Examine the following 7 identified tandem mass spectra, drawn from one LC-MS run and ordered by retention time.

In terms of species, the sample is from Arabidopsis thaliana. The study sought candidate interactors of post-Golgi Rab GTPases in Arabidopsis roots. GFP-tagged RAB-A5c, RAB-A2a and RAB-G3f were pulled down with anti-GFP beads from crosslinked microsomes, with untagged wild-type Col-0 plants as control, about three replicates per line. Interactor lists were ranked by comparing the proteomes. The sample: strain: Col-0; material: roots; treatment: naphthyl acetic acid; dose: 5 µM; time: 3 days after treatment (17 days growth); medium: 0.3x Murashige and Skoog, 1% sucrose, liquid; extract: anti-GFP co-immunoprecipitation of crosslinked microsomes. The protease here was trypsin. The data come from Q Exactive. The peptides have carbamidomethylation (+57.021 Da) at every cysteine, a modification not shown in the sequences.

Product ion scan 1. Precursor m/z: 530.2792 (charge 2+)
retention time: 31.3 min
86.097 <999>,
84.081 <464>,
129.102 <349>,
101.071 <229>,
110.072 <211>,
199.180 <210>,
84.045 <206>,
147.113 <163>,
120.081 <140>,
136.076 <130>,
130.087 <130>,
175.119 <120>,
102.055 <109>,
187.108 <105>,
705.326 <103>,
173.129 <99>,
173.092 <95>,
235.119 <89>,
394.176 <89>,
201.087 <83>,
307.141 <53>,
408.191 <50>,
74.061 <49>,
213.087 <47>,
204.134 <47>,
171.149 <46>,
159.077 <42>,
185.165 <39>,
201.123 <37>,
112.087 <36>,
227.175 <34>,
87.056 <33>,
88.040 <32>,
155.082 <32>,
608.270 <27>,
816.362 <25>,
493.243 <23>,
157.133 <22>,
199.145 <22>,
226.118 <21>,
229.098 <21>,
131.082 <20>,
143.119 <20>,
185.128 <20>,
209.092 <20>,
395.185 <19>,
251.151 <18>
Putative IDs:
1. LIQPDVSCK 99%
Precursor error: +0.8 ppm
Intensity explained: 64%
Assignments: y1 (147.113) | y2 (307.141) | y3 (394.176) | y4 (493.243) | y5 (608.270) | y6 (705.326) | b2 (227.175) | y1-H2O (129.102) | y1-NH3 (130.087) | y7-NH3 (816.362) | y7-H2O++ (408.191) | a2 (199.180) | imm. Q-NH3 (84.045) | imm. K-NH3 (84.081) | imm. L/I (86.097) | imm. D (88.040) | imm. Q (101.071)

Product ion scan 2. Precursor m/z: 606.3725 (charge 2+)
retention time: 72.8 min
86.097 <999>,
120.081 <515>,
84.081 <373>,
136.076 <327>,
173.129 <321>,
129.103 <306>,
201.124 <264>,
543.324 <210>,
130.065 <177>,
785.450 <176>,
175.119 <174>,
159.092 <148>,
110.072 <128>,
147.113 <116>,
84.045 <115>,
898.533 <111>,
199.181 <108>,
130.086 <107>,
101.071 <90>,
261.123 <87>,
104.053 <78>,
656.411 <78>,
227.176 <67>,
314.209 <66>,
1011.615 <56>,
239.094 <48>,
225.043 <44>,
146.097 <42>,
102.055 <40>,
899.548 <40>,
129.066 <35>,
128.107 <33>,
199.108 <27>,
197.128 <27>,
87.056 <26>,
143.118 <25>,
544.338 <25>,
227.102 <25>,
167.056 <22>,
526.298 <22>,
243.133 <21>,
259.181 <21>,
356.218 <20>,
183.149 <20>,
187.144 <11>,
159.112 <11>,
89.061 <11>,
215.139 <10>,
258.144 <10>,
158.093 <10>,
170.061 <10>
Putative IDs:
1. SILLEIPSLAR 99%
Precursor error: +1.6 ppm
Intensity explained: 49%
Assignments: y1 (175.119) | y5 (543.324) | y6 (656.411) | y7 (785.450) | y8 (898.533) | y9 (1011.615) | b2 (201.124) | b3 (314.209) | y1-NH3 (158.093) | y5-NH3 (526.298) | a2 (173.129) | int IL-CO (199.181) | int LE-CO (215.139) | int IL (227.176) | int LE (243.133) | int LLE (356.218) | imm. E-H2O (84.045) | imm. L/I (86.097) | imm. E (102.055)

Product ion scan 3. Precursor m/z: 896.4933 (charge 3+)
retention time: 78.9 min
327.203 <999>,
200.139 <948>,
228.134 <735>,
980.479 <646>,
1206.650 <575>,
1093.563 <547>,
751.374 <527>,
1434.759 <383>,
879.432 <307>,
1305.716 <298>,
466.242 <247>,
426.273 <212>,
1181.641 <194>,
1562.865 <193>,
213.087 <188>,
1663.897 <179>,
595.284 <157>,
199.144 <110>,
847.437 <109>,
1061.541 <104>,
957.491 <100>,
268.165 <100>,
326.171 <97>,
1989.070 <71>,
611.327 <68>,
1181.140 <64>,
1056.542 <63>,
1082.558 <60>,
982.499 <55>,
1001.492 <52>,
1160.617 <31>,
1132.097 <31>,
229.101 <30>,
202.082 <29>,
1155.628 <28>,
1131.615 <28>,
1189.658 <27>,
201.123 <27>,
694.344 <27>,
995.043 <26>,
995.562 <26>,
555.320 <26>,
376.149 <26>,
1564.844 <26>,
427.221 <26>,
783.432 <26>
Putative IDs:
1. NLVVVSSPDLTKEVLLTQGVEFGSR 99%
Precursor error: +1.5 ppm
Intensity explained: 85%
Protein's organism: Arabidopsis thaliana
Assignments: y4 (466.242) | y5 (595.284) | y7 (751.374) | y8 (879.432) | y9 (980.479) | y10 (1093.563) | y11 (1206.650) | y12 (1305.716) | y13 (1434.759) | y14 (1562.865) | y15 (1663.897) | y18 (1989.070) | y18++ (995.043) | y22++ (1181.140) | b2 (228.134) | b3 (327.203) | b4 (426.273) | a2 (200.139) | int VV (199.144) | int PD (213.087) | int PDL (326.171) | int PDLT (427.221)

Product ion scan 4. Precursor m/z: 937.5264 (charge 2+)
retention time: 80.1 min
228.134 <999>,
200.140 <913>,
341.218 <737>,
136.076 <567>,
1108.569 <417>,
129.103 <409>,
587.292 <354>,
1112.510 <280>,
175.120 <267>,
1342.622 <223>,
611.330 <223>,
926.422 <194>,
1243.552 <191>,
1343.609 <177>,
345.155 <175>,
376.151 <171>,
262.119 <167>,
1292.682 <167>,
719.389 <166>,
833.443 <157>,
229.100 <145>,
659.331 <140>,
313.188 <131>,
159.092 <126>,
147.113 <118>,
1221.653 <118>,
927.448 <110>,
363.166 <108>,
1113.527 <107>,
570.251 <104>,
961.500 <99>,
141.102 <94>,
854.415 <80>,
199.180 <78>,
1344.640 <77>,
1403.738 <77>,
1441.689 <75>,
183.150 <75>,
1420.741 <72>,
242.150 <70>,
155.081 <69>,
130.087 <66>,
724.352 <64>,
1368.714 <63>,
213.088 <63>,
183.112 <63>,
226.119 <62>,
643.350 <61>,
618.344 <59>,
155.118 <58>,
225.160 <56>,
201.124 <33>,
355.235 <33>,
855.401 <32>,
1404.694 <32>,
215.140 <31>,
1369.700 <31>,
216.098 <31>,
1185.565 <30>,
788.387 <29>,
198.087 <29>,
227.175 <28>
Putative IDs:
1. NILIQAIFQNTGSEVVK 99%
Precursor error: +3.9 ppm
Intensity explained: 52%
Assignments: y1 (147.113) | y6 (618.344) | y7 (719.389) | y8 (833.443) | y9 (961.500) | y10 (1108.569) | y11 (1221.653) | y11++ (611.330) | y12 (1292.682) | y13 (1420.741) | b2 (228.134) | b3 (341.218) | y1-H2O (129.103) | y1-NH3 (130.087) | y13-NH3 (1403.738) | a2 (200.140) | int NT-H2O (198.087) | int IL-CO (199.180) | int NT (216.098) | int IL (227.175) | int IQ (242.150) | int IQA (313.188) | int LIQ (355.235)

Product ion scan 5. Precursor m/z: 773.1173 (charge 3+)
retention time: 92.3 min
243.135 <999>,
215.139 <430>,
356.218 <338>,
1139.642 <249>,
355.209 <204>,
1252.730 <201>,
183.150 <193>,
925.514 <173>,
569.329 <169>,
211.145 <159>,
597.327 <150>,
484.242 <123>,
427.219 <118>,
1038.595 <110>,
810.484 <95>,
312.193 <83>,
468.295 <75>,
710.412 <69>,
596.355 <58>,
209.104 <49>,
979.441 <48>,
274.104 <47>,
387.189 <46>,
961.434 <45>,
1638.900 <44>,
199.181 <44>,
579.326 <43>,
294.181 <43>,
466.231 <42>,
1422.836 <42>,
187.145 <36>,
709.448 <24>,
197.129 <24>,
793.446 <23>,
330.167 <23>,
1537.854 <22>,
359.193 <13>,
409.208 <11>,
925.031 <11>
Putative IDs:
1. LELLPLTDGIITLDTLQIHAK 99%
Precursor error: -0.2 ppm
Intensity explained: 89%
Assignments: y3 (355.209) | y4 (468.295) | y5 (596.355) | y6 (709.448) | y7 (810.484) | y8 (925.514) | y9 (1038.595) | y10 (1139.642) | y11 (1252.730) | y13 (1422.836) | y14 (1537.854) | y15 (1638.900) | y17++ (925.031) | b2 (243.135) | b3 (356.218) | y5-NH3 (579.326) | a2 (215.139) | int LP-CO (183.150) | int HA (209.104) | int LP (211.145) | int TDG (274.104) | int PLT-H2O (294.181) | int PLT (312.193) | int LTD (330.167) | int LTDG (387.189) | int PLTD (427.219) | int PLTDG (484.242) | int PLTDGI (597.327)

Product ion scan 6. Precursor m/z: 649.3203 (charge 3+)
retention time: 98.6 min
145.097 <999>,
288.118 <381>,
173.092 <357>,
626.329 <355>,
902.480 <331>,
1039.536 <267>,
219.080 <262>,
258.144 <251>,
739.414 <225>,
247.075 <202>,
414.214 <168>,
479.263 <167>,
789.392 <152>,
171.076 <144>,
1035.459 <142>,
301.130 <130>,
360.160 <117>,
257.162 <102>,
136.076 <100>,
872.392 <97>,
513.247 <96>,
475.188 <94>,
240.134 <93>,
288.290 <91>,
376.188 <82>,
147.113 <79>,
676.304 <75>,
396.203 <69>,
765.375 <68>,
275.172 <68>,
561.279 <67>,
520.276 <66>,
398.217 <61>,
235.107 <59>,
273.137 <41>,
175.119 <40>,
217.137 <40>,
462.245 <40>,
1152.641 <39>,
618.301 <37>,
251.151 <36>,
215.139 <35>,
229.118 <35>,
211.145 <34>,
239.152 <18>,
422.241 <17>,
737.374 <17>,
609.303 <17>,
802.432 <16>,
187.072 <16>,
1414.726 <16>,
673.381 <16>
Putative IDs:
1. TADMLDFLHYIFGFQK 99%
Precursor error: -2.7 ppm
Intensity explained: 81%
Assignments: y1 (147.113) | y2 (275.172) | y3 (422.241) | y4 (479.263) | y4++ (240.134) | y5 (626.329) | y6 (739.414) | y7 (902.480) | y8 (1039.536) | y8++ (520.276) | y11 (1414.726) | b2 (173.092) | b3 (288.118) | y2-H2O (257.162) | y2-NH3 (258.144) | y5-NH3 (609.303) | a2 (145.097) | int AD (187.072) | int DM-CO (219.080) | int LD (229.118) | int DM (247.075) | int LH (251.151) | int HY-CO (273.137) | int HY (301.130) | int DML (360.160) | int LDF (376.188) | int FLH (398.217) | int LHY (414.214) | int DMLD (475.188) | int DFLH (513.247) | int FLHY (561.279) | imm. Y (136.076)

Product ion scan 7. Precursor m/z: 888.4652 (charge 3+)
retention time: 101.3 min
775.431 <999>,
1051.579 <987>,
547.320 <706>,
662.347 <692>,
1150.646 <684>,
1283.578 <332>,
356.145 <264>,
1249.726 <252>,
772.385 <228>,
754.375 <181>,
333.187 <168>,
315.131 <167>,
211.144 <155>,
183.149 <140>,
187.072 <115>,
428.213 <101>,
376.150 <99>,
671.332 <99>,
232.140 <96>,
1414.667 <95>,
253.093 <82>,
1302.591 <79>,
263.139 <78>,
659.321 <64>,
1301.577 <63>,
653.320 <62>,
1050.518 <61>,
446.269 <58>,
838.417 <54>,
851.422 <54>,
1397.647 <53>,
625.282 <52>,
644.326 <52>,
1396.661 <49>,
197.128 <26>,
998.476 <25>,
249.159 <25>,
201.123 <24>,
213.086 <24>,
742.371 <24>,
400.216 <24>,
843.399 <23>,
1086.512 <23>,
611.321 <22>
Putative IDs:
1. GAGEIGSVTPEESSLVVYLIDTITGR 99%
Precursor error: +1.4 ppm
Intensity explained: 87%
Assignments: y2 (232.140) | y3 (333.187) | y4 (446.269) | y5 (547.320) | y6 (662.347) | y7 (775.431) | y9 (1051.579) | y10 (1150.646) | y11 (1249.726) | b4 (315.131) | b5 (428.213) | b8 (671.332) | b9 (772.385) | b11 (998.476) | b14 (1301.577) | b15 (1414.667) | b8-H2O (653.320) | b9-H2O (754.375) | b10-H2O (851.422) | b14-H2O (1283.578) | b15-H2O (1396.661) | a5 (400.216) | int GE (187.072) | int VT (201.123) | int VY (263.139) | int PEE (356.145) | b14 isotope (1302.591)